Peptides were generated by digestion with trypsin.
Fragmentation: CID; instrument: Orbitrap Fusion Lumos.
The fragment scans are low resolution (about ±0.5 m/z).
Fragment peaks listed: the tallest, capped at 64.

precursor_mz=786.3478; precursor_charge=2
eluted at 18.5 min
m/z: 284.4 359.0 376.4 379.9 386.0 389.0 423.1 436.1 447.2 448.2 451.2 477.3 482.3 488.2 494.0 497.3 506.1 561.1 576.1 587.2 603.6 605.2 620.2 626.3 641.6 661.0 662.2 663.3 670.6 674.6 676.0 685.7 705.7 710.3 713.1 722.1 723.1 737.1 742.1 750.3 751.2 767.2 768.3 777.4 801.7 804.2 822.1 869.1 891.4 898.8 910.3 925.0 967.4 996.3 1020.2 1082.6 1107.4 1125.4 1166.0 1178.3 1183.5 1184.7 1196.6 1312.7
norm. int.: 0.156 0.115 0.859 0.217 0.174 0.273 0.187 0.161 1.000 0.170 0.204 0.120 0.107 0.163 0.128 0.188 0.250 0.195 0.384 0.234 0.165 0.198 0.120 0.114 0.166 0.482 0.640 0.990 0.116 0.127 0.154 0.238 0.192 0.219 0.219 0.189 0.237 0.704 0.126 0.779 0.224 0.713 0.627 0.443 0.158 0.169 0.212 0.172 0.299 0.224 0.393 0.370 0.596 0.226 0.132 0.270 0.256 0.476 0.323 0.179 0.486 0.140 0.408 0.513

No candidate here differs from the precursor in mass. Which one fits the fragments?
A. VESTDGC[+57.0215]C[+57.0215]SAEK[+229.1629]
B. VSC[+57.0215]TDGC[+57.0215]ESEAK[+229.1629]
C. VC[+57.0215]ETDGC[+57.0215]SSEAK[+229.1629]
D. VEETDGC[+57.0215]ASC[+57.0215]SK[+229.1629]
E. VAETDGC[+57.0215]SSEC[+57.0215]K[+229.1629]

C

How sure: secure
Ion assignments: 376.4 -> y1; 447.2 -> y2; 576.1 -> y3; 663.3 -> y4; 750.3 -> y5; 910.3 -> y6; 967.4 -> y7; 1082.6 -> y8; 1183.5 -> y9; 1312.7 -> y10; 737.1 -> y11^2; 389.0 -> b3; 605.2 -> b5; 662.2 -> b6; 822.1 -> b7; 996.3 -> b9; 1125.4 -> b10; 1196.6 -> b11; 587.2 -> b5-18; 804.2 -> b7-18; 891.4 -> b8-18; 1107.4 -> b10-18; 1178.3 -> b11-18; 777.4 -> precursor-18^2; 448.2 -> y2+i; 751.2 -> y5+i; 1184.7 -> y9+i